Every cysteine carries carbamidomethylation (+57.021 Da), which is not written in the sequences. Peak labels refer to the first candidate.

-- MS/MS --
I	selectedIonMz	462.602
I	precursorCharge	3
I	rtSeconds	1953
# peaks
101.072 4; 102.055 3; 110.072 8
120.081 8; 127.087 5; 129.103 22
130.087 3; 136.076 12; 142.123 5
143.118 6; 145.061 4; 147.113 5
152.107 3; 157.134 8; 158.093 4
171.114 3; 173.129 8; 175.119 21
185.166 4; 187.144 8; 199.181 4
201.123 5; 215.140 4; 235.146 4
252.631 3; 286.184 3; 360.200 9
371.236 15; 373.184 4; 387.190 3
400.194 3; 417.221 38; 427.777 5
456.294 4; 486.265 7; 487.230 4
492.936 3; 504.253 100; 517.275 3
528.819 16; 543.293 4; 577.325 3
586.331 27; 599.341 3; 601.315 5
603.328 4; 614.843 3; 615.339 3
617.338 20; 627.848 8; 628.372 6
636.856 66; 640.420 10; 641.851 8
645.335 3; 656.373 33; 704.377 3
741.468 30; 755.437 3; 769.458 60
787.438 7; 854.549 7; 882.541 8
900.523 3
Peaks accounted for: y1 +R = 175.119, y3 +GQ = 360.200, y4 +G = 417.221, y5 +S = 504.253, y5(2+) = 252.631, y6 +L = 617.338, y8 +GL = 787.438, y9 +I = 900.523, y10(2+) +R = 528.819, y11(2+) +D = 586.331, y12(2+) +T = 636.856, b2 +LT = 215.140, b4 +DR = 486.265, b6 +IG = 656.373, b7 +L = 769.458, b8 +L = 882.541, y1-17 = 158.093, y4-17 = 400.194, y5-17 = 487.230, y11-18(2+) = 577.325, y12-18(2+) = 627.848, a2 = 187.144, a8 = 854.549, int IG-28 = 143.118, int SG = 145.061, int IG = 171.114, int LS-28 = 173.129, int LS = 201.123, int TDR = 373.184, Imm-Q = 101.072
Match: LTDRIGLLSGGQR
Confidence in the match: secure, 99%
Alternatives: -
Formula: C58H104N20O19
Monoisotopic mass: 1384.7787 Da
Matched intensity: 69%
Observed mass: 1384.784 Da

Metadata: The sample under study is from Burkholderia sp. H5.7(2011). The sample: strain: SRS-46; genome: SAMN08567954; material: cells; treatment: untreated (no uranium); dose: 0 µM uranium; time: 1 day; medium: 4 M medium with 0.04% yeast extract. The protease here was trypsin. Analysis was carried out on Q Exactive.